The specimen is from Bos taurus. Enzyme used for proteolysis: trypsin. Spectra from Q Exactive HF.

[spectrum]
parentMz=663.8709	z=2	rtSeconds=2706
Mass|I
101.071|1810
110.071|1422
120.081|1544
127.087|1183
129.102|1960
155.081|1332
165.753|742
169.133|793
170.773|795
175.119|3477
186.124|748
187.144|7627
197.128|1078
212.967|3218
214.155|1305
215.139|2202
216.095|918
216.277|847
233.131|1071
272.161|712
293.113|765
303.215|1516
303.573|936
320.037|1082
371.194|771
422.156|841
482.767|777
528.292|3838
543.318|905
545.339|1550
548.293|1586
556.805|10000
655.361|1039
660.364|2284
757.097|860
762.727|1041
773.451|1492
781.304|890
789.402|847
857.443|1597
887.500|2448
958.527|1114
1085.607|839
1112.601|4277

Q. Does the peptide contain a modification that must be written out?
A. Modifications to report: none.

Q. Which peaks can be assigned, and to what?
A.
* 175.12 = y1 +R
* 303.22 = y2 +K
* 545.34 = y4 +LE
* 660.36 = y5 +D
* 773.45 = y6 +L
* 887.50 = y7 +N
* 958.53 = y8 +A
* 528.29 = y9^2+ +P
* 1112.60 = y10 +G
* 556.81 = y10^2+
* 215.14 = b2 +TL
* 272.16 = b3 +G
* 548.29 = y10-NH3^2+
* 197.13 = b2-H2O
* 187.14 = a2
* 655.36 = precursor-NH3^2+
* 127.09 = int. GP-CO
* 155.08 = int. GP

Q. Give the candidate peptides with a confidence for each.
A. TLGPANLDLEKR - 0.99

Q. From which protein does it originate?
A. Angiotensin-converting enzyme (ACE, P12820), residues 126 to 137.

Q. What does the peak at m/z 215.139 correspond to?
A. m/z: 215.139 | Ion: b2 | Description: the first 2 residues (TL), charge 1+

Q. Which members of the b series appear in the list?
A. b2 and b3.

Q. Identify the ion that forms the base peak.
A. m/z 556.805 is identified as y10^2+, representing the last 10 residues (GPANLDLEKR), charge 2+.